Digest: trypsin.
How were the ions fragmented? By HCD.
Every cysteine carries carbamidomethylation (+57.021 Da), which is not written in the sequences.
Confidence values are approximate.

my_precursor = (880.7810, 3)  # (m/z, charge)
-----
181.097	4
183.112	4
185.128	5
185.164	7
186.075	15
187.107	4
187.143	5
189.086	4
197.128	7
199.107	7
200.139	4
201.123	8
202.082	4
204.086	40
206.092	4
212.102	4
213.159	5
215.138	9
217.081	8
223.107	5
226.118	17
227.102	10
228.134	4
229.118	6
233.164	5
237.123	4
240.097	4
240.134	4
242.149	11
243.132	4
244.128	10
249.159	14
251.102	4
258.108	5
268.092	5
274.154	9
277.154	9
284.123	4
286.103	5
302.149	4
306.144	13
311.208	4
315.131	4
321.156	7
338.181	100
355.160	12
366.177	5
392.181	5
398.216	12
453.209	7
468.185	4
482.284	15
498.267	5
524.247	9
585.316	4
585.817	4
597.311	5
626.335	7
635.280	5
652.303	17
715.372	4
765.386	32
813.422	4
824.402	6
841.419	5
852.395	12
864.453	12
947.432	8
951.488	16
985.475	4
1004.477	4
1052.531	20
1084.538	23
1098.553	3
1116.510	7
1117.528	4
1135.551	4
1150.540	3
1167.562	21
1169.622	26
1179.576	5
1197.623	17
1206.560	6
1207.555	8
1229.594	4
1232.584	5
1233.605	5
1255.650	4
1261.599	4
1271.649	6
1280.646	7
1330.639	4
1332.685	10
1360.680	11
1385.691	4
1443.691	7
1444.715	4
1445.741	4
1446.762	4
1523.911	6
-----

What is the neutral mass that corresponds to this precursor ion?
2639.321 Da, which is the difference m/z − 1.00728 multiplied by 3.

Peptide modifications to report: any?
No modifications to list.

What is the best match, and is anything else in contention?
#1 VGSISDRPTGGGIYLDTSVLQADYR | 0.99

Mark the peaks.
338.181: y2; 453.209: y3; 524.247: y4; 652.303: y5; 765.386: y6; 864.453: y7; 951.488: y8; 1052.531: y9; 1167.562: y10; 1280.646: y11; 1443.691: y12; 244.128: b3; 715.372: b7; 1084.538: b12; 1197.623: b13; 1360.680: b14; 1233.605: b24(2+); 321.156: y2-NH3; 635.280: y5-NH3; 1150.540: y10-NH3; 226.118: b3-H2O; 1169.622: a13; 1332.685: a14; 181.097: PT-H2O internal; 183.112: SI-H2O internal; 185.164: VL-CO internal; 187.107: SV internal; 189.086: TS internal; 199.107: PT internal; 201.123: SI internal; 213.159: VL internal; 217.081: DT internal; 228.134: GGI internal; 229.118: LD internal; 242.149: LQ internal; 249.159: IY-CO internal; 277.154: IY internal; 315.131: QAD internal; 392.181: YLD internal

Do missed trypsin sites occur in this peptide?
There are none.

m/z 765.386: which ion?
m/z 765.386 = y6; the last 6 residues (LQADYR), charge 1+.

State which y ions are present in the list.
y2, y3, y4, y5, y6, y7, y8, y9, y10, y11 and y12.